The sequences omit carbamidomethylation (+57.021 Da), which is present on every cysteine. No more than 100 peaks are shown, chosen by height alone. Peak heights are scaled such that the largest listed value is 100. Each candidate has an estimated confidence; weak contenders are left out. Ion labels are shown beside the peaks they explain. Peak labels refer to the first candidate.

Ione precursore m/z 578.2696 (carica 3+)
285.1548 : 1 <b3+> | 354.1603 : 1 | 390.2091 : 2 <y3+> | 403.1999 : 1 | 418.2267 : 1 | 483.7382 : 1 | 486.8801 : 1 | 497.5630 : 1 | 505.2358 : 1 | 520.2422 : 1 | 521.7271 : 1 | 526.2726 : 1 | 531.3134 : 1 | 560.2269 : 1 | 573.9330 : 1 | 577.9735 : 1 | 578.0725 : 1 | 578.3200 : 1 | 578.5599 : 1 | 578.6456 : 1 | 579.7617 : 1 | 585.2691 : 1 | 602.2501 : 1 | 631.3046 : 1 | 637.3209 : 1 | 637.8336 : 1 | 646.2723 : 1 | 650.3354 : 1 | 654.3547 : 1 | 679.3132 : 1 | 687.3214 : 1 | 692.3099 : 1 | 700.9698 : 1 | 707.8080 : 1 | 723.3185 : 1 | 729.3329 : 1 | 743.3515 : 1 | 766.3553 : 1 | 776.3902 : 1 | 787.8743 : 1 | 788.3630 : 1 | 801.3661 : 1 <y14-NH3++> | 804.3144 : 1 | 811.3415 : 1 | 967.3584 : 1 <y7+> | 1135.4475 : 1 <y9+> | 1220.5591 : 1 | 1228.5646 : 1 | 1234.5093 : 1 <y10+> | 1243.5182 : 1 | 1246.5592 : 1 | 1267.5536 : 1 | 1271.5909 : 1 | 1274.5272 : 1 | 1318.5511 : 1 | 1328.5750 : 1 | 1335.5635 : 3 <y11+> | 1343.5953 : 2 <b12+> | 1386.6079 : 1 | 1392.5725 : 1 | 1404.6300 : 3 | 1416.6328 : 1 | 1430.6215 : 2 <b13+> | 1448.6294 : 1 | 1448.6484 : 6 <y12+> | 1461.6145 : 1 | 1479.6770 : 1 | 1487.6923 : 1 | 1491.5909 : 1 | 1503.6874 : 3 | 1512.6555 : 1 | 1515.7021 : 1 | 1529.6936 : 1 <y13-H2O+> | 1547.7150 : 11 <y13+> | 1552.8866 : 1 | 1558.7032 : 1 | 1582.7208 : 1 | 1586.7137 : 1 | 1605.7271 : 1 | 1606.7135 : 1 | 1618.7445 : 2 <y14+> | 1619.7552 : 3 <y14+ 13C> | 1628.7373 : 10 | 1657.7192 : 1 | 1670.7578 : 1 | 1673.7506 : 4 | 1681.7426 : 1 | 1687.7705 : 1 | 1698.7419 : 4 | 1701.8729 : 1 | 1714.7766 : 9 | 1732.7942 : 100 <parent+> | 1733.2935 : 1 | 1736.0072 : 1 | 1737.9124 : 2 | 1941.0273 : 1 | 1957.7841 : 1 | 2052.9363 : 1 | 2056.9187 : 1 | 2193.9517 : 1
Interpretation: NAVITVPAYFNDSQR and a potassium ion in place of a proton (+37.956 Da), position not fixed by the fragments
Certainty: 0.90
Neutral mass: 1731.787 Da

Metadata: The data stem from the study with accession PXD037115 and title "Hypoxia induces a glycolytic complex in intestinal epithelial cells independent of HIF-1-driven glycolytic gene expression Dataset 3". Species: Homo sapiens. Sample conditions: strain: Caco-2; material: cells. enzyme=trypsin. The data come from Q Exactive. The peak lists were processed by MaxQuant, which moves fragments of known charge to their 1+ m/z.